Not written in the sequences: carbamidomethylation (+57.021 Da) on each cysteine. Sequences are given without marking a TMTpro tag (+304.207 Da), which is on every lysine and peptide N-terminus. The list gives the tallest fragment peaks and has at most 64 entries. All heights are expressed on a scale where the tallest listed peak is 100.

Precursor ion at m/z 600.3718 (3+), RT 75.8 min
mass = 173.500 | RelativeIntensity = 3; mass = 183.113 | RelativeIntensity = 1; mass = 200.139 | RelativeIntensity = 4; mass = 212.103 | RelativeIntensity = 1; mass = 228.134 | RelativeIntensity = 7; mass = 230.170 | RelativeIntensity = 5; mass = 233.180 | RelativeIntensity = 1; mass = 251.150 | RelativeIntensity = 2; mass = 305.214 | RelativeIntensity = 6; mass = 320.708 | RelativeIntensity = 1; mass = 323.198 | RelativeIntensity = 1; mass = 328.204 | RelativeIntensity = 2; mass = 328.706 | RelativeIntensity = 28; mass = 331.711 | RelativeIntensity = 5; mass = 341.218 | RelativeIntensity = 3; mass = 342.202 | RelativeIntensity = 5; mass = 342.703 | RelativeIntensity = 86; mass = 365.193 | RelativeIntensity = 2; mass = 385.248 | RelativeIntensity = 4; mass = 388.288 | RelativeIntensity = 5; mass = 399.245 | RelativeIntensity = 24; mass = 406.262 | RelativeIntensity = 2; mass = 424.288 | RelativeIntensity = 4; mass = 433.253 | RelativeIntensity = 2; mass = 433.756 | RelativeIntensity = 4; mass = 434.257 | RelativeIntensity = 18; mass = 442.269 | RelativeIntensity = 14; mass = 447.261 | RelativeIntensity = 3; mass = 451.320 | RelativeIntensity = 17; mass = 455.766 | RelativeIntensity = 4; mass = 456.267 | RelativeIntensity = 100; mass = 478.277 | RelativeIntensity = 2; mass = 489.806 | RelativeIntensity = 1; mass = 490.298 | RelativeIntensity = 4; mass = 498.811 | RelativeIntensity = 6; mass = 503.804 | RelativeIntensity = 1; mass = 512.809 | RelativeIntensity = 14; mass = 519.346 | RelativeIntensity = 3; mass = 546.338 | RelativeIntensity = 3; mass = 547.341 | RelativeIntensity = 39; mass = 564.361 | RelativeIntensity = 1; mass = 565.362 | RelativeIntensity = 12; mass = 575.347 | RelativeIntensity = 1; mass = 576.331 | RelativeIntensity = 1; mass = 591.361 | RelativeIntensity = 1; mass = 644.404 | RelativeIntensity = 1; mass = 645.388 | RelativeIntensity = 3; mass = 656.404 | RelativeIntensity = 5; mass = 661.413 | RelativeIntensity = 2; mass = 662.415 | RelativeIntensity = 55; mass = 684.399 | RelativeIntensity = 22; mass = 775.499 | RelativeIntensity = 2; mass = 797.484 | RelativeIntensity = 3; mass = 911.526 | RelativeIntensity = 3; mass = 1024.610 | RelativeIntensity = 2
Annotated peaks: 451.320 (y(1)+ +K); 565.362 (y(2)+ +N); 662.415 (y(3)+ +P); 331.711 (y(3)++); 775.499 (y(4)+ +I); 434.257 (b(1)+ +E); 547.341 (b(2)+ +L); 684.399 (b(3)+ +H); 342.703 (b(3)++); 797.484 (b(4)+ +I); 399.245 (b(4)++); 911.526 (b(5)+ +N); 456.267 (b(5)++); 1024.610 (b(6)+ +L); 512.809 (b(6)++); 644.404 (y(3)-H2O+); 645.388 (y(3)-NH3+); 323.198 (y(3)-NH3++); 447.261 (b(5)-H2O++); 503.804 (b(6)-H2O++); 406.262 (a(1)+); 519.346 (a(2)+); 656.404 (a(3)+); 200.139 (IN-CO internal); 212.103 (PN internal); 228.134 (IN internal); 251.150 (LH internal); 341.218 (INL internal); 365.193 (HIN internal); 478.277 (LHIN internal); 305.214 (cleaved tag)
Call: ELHINLIPNK
Confidence: very high
Other contenders: -
Modifications: only the fixed ones
Theoretical neutral mass: 1798.0962 Da
Precursor error: -1.5 ppm
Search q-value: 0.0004
Measured neutral mass: 1798.094 Da
Residues whose order the peaks leave open: none

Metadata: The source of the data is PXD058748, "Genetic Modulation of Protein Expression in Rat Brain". Organism of origin: Rattus norvegicus. The peptides result from digestion with trypsin. Peptides were fragmented with HCD and the spectra were recorded on Orbitrap Fusion.